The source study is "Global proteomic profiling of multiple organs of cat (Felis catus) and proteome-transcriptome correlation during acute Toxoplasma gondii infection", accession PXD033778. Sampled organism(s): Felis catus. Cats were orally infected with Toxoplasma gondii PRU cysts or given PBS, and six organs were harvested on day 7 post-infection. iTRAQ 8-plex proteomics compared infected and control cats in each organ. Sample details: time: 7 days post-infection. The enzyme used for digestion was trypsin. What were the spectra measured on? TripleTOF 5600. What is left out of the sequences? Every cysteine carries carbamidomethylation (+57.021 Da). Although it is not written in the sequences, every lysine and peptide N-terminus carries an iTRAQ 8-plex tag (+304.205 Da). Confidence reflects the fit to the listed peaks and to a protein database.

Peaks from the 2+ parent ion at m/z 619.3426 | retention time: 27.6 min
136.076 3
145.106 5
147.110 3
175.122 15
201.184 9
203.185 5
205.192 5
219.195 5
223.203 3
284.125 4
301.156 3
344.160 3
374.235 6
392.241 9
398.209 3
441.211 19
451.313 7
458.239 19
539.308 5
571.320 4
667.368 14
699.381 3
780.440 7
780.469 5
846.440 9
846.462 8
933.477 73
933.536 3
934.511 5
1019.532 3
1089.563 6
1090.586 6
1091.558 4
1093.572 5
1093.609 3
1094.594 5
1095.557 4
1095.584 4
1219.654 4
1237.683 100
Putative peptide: SFQLPGER
Posterior probability: 0.99
Mods: only the fixed ones
Calculated monoisotopic mass: 1236.6769 Da
Precursor mass error: -5.1 ppm
Species: Felis catus
Precursor neutral mass: 1236.671 Da
Annotation:
  1237.683 parent
  458.239 y4
  441.211 y4-17
  175.122 y1
  667.368 b3
  392.241 b1
  846.440 y7
  934.511 b6
  780.469 b4
  539.308 b2
  571.320 y5
  284.125 int. PGE
  699.381 y6
  344.160 y3-17